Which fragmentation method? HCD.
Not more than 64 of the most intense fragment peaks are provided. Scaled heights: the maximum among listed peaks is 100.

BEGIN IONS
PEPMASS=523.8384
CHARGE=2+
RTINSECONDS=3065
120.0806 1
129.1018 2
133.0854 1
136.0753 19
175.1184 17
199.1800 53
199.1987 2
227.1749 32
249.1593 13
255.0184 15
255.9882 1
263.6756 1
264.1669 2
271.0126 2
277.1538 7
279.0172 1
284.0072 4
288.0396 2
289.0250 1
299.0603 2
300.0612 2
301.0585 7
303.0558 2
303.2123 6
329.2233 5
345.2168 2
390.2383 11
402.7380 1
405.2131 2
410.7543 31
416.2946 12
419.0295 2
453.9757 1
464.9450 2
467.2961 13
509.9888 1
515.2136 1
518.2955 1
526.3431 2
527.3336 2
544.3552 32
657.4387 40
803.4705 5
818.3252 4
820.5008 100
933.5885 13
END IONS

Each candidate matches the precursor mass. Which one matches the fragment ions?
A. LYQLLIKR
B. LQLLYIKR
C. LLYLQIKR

C

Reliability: 99%
Labelled peaks: 136.0753 (immonium Y), 175.1184 (y1), 199.1800 (a2), 227.1749 (b2), 249.1593 (internal-LY-CO), 264.1669 (y4-NH3++), 277.1538 (internal-LY), 303.2123 (y2), 329.2233 (y5++), 390.2383 (b3), 405.2131 (internal-YLQ), 410.7543 (y6++), 416.2946 (y3), 467.2961 (y7++), 518.2955 (internal-LYLQ), 526.3431 (y4-H2O), 527.3336 (y4-NH3), 544.3552 (y4), 657.4387 (y5), 803.4705 (y6-NH3), 820.5008 (y6), 933.5885 (y7)